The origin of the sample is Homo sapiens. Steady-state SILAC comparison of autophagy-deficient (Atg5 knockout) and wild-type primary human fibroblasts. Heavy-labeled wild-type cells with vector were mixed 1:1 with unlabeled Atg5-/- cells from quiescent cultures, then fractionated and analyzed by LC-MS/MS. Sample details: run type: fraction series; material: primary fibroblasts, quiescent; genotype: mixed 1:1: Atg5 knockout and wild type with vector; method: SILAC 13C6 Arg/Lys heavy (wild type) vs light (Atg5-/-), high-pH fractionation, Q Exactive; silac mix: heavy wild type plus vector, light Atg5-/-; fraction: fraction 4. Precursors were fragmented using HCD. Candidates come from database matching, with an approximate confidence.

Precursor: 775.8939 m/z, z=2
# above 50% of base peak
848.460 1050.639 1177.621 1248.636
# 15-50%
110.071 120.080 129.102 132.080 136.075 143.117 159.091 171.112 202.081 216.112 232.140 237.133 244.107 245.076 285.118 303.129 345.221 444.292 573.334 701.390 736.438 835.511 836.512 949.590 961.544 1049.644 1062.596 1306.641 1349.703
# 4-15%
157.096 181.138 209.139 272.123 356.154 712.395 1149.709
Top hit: SNTADTLFQEVLGR
ID confidence: 99%
Modifications: none | Elemental formula: C66H107N19O24 | Calculated mass: 1549.7736 Da | Intensity explained: 53% | Cleavages seen: 11 of 13 | From protein: Exocyst complex component 2 (EXOC2, Q96KP1) | Species: Homo sapiens
Identified fragments:
ion	m/z
immonium F	120.080
internal LG-CO	143.117
internal LG	171.112
b2	202.081
y2	232.140
b3-H2O	285.118
b3	303.129
y3	345.221
b4-H2O	356.154
y4	444.292
y5	573.334
y6	701.390
y7	848.460
y8	961.544
y9	1062.596
y10	1177.621
y12	1349.703